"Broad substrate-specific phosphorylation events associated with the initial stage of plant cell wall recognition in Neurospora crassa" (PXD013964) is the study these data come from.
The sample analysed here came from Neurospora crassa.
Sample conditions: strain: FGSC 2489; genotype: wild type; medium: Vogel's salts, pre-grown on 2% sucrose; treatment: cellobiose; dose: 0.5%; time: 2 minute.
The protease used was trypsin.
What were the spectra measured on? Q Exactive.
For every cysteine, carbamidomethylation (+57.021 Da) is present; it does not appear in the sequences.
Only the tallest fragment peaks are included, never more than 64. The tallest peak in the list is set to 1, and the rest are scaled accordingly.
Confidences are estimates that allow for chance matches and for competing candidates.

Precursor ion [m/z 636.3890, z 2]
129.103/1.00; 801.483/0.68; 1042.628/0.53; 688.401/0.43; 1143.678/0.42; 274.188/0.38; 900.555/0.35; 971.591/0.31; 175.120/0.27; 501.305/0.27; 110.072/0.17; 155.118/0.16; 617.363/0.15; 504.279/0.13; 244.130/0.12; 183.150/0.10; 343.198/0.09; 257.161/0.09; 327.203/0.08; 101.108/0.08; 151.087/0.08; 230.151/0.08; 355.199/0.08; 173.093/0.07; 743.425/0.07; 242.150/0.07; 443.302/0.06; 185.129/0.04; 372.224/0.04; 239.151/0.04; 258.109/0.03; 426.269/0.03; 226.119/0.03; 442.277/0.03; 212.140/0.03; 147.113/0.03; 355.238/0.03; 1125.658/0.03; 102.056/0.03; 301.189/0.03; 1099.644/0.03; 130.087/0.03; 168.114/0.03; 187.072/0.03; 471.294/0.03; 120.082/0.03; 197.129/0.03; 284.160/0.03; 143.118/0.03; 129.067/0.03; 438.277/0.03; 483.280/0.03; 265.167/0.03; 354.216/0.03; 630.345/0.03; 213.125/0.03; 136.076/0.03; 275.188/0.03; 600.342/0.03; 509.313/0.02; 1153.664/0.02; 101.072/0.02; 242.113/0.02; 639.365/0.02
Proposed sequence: KTAAVLALTEVR (prob. 99%)
Modified residues: none | Chemical formula: C56H102N16O17 | Calculated mass: 1270.7609 Da | Mass error: +2.0 ppm | Bond coverage: 10 of 11 | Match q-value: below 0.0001 | Protein's organism: Neurospora crassa | Stretches of unproven order: T9-E10
Peak identities: 801.483 (y7) | 1042.628 (y10) | 688.401 (y6) | 1143.678 (y11) | 274.188 (y2) | 900.555 (y8) | 971.591 (y9) | 175.120 (y1) | 617.363 (y5) | 504.279 (y4) | 244.130 (TAA internal) | 343.198 (TAAV internal) | 257.161 (y2-NH3) | 101.108 (a1) | 230.151 (b2) | 355.199 (b4-NH3) | 173.093 (TA internal) | 242.150 (AAV internal) | 443.302 (a5) | 185.129 (LA internal) | 372.224 (b4) | 426.269 (b9-H2O²⁺) | 226.119 (TAA-H2O internal) | 212.140 (b2-H2O) | 355.238 (AAVL internal) | 1125.658 (y11-H2O) | 102.056 (imm. E) | 301.189 (b3) | 471.294 (b5) | 284.160 (b3-NH3) | 354.216 (b4-H2O) | 213.125 (b2-NH3) | 600.342 (y5-NH3)